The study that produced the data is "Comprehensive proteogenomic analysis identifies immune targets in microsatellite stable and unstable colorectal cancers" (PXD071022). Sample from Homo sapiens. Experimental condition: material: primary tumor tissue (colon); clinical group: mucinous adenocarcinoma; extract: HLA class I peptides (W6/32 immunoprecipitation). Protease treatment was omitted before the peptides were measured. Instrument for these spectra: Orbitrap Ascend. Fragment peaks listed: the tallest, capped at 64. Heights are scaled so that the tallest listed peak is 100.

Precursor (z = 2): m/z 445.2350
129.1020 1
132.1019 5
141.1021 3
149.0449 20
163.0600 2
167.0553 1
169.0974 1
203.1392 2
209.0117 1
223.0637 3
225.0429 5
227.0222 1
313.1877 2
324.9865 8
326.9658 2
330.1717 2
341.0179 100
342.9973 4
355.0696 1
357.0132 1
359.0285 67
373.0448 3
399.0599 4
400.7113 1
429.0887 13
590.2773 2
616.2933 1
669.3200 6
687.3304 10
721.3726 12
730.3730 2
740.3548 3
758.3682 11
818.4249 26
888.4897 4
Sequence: APSKSESAL, probability 0.99
PTMs: none
Elemental formula: C37H64N10O15
Precursor error: +0.2 ppm
Share of listed intensity explained: 26%
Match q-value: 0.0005
Protein's organism: Homo sapiens
Neutral mass: 888.455 Da
Order not shown by the fragments: S3-S7
Peak annotations: 818.4249 = y8+, 721.3726 = y7+, 758.3682 = b8+, 687.3304 = b7+, 669.3200 = b7-H2O+, 132.1019 = y1+, 740.3548 = b8-H2O+, 141.1021 = a2+, 730.3730 = a8+, 203.1392 = y2+, 313.1877 = PSK internal, 616.2933 = PSKSES internal, 169.0974 = b2+, 400.7113 = y8-H2O++